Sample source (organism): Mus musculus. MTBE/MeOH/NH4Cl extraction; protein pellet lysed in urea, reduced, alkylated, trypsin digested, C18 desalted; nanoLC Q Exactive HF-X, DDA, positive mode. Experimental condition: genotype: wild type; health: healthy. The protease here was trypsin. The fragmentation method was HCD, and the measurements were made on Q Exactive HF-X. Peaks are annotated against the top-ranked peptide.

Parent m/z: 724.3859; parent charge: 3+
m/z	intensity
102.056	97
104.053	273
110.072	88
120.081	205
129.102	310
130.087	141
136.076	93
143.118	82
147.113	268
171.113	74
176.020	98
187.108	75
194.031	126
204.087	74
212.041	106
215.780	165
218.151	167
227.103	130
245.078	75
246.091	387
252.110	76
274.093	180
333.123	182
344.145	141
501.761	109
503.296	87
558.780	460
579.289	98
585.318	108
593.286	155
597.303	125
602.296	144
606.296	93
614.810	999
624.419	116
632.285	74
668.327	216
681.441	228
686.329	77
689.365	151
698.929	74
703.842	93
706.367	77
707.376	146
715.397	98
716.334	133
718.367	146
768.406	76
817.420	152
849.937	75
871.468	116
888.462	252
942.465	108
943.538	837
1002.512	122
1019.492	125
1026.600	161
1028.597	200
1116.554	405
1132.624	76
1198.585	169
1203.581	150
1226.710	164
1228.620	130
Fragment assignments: 102.056 imm(E), 104.053 imm(M), 120.081 imm(F), 129.102 y1-H2O, 130.087 y1-NH3, 147.113 y1, 501.761 y8(2+), 585.318 b11(2+), 606.296 y10-NH3(2+), 614.810 y10(2+), 624.419 b6, 681.441 b7, 706.367 b13-NH3(2+), 849.937 b15(2+), 871.468 y7, 942.465 y17-H2O(2+), 943.538 b9, 1002.512 y8, 1228.620 y10
Call: RILAGLGFDPEMQNRPTQK - 0.90
Mass error: +1.9 ppm
Protein match: ATP-binding cassette sub-family F member 1 (Abcf1, Q6P542)
Residues: 425-443
Species: Mus musculus